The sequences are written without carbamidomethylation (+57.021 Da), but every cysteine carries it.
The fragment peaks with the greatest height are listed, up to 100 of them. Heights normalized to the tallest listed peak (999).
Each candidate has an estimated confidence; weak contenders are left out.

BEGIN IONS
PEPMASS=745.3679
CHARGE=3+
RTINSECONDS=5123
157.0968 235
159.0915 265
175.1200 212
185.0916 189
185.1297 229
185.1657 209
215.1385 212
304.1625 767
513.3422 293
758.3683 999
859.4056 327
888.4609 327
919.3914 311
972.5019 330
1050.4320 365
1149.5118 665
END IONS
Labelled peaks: 175.1200 y1 +R; 304.1625 y2 +E; 758.3683 y6; 859.4056 y7 +T; 972.5019 y8 +L; 919.3914 b7; 1050.4320 b8 +M; 1149.5118 b9 +V; 185.0916 b2-CH4SO; 215.1385 int LT
Interpretation: M[+15.9949]THQYELMVILTPEIDER, 85%
Elemental formula: C97H156N24O32S2
Explained intensity: 74%
Cleavages seen: 8 of 17

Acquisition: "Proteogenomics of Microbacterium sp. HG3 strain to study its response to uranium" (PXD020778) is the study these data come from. Sample organism: Microbacterium sp. Experimental condition: strain: HG3. Proteins were cut into peptides with trypsin. Measurements were performed with Q Exactive HF as the instrument.